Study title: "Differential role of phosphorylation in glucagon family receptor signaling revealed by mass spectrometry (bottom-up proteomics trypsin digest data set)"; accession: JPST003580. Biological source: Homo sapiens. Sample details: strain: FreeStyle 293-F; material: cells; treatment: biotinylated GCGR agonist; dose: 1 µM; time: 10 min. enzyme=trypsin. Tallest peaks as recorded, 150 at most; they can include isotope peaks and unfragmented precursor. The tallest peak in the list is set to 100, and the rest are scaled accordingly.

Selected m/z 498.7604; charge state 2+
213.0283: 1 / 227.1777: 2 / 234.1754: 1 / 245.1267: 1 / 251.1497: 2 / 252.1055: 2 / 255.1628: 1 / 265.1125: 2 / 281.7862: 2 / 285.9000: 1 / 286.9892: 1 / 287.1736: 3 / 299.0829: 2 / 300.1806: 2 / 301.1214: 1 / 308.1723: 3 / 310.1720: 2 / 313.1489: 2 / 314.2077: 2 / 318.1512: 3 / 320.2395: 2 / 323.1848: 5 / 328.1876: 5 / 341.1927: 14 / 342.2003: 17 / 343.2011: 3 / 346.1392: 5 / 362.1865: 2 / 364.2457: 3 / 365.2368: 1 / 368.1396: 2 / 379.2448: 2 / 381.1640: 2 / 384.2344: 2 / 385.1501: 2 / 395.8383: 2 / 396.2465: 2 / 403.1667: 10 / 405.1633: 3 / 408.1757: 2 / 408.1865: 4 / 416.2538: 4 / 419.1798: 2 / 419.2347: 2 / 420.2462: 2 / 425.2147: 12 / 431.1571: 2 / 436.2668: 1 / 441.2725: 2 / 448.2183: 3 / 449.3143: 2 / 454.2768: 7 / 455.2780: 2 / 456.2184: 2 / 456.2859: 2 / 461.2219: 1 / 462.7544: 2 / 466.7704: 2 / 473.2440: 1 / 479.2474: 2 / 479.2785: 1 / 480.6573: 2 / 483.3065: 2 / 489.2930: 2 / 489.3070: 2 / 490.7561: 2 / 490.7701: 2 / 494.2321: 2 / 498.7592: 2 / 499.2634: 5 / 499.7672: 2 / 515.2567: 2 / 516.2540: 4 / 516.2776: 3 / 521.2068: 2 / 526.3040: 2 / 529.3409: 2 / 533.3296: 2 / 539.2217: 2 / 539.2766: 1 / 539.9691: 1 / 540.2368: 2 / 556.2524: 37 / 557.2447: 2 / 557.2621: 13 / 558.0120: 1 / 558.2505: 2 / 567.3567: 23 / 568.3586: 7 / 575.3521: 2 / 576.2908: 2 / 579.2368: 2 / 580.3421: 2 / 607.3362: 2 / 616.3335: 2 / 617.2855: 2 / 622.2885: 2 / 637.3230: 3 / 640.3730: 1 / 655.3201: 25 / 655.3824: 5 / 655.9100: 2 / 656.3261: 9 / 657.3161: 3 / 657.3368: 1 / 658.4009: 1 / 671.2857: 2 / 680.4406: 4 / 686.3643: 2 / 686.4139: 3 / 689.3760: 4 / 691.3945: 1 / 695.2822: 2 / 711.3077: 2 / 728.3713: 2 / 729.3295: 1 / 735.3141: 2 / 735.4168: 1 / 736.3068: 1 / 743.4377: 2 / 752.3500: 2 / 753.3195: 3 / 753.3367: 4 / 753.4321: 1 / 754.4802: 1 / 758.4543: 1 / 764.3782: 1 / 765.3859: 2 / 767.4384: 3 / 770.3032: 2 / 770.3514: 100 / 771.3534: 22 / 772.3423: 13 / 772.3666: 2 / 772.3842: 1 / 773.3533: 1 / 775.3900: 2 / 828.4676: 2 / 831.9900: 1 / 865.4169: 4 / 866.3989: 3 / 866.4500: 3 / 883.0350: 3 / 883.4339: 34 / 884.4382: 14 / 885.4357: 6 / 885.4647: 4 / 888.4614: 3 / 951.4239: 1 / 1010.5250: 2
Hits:
- ILDVMYSR, high
PTMs: none; Calculated mass: 995.5110 Da; Explained intensity: 48%; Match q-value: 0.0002; Taxon: Homo sapiens; Residues whose order the peaks leave open: Y6-R8
Ions assigned: y6 at 770.35; y4 at 556.25; y7 at 883.43; y5 at 655.32; y6 13C at 771.35; b3 at 342.20; y7 13C at 884.44; y3 at 425.21; y5 13C at 656.33; y7 13C2 at 885.44; internal-LDV at 328.19; y3-NH3 at 408.19; y7-H2O at 865.42; b3 13C at 343.20; y5-H2O at 637.32; y6-NH3 at 753.32; y7-NH3 at 866.40; parent(2+) at 498.76; b2 at 227.18; y6-H2O at 752.35; a3 at 314.21; y4-NH3 at 539.22; b4 at 441.27; y2-NH3 at 245.13